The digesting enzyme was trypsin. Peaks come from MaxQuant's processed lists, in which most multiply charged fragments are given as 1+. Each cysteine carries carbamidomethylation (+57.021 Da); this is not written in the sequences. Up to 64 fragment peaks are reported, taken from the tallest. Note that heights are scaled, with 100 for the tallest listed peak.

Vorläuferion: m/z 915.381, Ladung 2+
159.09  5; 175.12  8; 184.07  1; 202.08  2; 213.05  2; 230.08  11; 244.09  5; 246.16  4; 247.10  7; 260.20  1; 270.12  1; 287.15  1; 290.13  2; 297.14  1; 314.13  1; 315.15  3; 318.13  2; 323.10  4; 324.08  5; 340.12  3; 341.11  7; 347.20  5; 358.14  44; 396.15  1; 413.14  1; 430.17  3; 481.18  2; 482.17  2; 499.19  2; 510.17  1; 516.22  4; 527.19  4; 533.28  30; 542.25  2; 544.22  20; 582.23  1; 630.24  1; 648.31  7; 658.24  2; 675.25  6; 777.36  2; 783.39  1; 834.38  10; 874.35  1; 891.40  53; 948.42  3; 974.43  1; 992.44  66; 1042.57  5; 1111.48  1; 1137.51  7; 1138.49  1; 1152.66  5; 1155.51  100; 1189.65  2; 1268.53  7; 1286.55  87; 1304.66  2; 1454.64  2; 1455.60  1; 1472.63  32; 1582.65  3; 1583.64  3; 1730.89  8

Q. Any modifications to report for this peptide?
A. No modification to report.

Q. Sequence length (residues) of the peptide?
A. Length: 15 residues.

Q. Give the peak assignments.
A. y1 at 175.12, y2 at 246.16, y3 at 347.20, y4 at 533.28, y5 at 648.31, y6 at 777.36, y7 at 834.38, y8 at 891.40, y9 at 992.44, y10 at 1155.51, y11 at 1286.55, y12 at 1472.63, b2 at 230.08, b3 at 358.14, b4 at 544.22, b5 at 675.25, y9-H2O at 974.43, y10-H2O at 1137.51, y10-NH3 at 1138.49, y11-H2O at 1268.53, y12-NH3 at 1455.60, b2-NH3 at 213.05, b3-H2O at 340.12, b3-NH3 at 341.11, b4-NH3 at 527.19, a2 at 202.08, a4 at 516.22, internal DQ at 244.09, internal WM-CO at 290.13, internal QW at 315.15, internal WM at 318.13, internal DQW at 430.17, Imm-W at 159.09

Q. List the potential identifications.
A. NDQWMYTGGEDWTAR [0.99]

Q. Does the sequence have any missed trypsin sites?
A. Count: 0.

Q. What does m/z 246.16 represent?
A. The ion y2 accounts for m/z 246.16: the last 2 residues (AR), charge 1+.

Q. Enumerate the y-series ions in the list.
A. y1, y2, y3, y4, y5, y6, y7, y8, y9, y10, y11 and y12.

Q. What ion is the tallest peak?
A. At m/z 1155.51: y10, corresponding to the last 10 residues (YTGGEDWTAR), charge 1+.